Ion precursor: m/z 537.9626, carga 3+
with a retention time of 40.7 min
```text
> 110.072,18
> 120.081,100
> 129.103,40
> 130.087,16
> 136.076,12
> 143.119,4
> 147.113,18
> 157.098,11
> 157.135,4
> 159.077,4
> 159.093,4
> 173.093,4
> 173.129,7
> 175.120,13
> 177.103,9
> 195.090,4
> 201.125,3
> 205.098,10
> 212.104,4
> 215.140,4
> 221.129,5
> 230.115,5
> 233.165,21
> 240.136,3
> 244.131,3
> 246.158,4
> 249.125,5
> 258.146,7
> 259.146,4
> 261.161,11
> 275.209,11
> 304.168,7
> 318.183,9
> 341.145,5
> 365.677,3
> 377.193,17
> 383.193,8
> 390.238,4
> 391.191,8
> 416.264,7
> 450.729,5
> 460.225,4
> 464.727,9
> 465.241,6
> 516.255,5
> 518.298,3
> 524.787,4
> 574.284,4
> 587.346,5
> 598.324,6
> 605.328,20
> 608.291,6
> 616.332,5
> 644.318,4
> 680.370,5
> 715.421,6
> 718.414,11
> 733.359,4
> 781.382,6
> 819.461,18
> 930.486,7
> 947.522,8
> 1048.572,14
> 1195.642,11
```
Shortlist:
1) VGFIFTQTISQDKK (99%)
Molecular formula: C74H118N18O22
Calculated mass: 1610.8668 Da
Mass error: -0.5 ppm
Precursor neutral mass: 1610.866 Da
Labelled peaks: imm. F (120.081) | a2 (129.103) | y1-NH3 (130.087) | y1 (147.113) | b2 (157.098) | int(IS-CO) (173.129) | int(GF-CO) (177.103) | int(IS) (201.125) | int(GF) (205.098) | int(TQ-H2O) (212.104) | int(TI) (215.140) | int(FT-CO) (221.129) | int(TQ) (230.115) | int(FI-CO) (233.165) | int(DK) (244.131) | int(FT) (249.125) | int(FI) (261.161) | y2 (275.209) | b3 (304.168) | int(GFI) (318.183) | y3 (390.238) | y4 (518.298) | y9^2 (524.787) | y10^2 (598.324) | y5 (605.328) | y6 (718.414) | y7 (819.461) | y8-NH3 (930.486) | y8 (947.522) | y9 (1048.572) | y10 (1195.642)

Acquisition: The sample was digested using trypsin. Fragmentation | HCD.